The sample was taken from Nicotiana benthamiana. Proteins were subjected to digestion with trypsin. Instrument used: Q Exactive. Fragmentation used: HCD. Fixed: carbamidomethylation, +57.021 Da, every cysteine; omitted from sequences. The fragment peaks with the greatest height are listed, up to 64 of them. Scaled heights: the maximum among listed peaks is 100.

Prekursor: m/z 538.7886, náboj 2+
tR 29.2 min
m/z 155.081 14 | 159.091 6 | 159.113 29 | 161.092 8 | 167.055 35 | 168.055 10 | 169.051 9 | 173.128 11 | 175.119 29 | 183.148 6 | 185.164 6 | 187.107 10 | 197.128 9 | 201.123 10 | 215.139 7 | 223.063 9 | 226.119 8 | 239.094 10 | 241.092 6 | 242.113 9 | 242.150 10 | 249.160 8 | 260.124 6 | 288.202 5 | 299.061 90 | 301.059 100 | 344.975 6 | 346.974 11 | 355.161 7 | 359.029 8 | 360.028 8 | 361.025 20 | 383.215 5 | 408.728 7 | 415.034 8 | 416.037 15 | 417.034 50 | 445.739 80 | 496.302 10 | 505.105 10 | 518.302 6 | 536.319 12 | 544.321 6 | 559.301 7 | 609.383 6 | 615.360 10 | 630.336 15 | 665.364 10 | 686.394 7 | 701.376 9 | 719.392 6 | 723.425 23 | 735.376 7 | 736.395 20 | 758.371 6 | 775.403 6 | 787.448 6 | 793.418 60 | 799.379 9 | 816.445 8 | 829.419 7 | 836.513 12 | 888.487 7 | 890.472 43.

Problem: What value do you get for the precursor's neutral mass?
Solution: The neutral mass is 1075.563 Da, from (m/z − 1.00728) × 2.

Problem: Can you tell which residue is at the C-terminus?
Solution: Arginine (R)

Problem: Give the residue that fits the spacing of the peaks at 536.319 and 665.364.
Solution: A residue mass of 129.043, that of glutamate (E), matches the observed gap of 129.045.

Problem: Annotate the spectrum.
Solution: 175.119: y1, 288.202: y2, 536.319: y4, 665.364: y5, 736.395: y6, 793.418: y7, 890.472: y8, 445.739: y8²⁺, 187.107: b2, 518.302: y4-H2O, 775.403: y7-H2O, 159.113: a2, 226.119: internal-PGA, 355.161: internal-PGAE

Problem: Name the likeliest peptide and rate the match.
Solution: SVPGAETFLR - high, 99%
Looks chimeric with: RGTPFAAQTAAANAIR [z=3] - 544.321: y5, 559.301: b5, 615.360: y6, 630.336: b6, 686.394: y7, 701.376: b7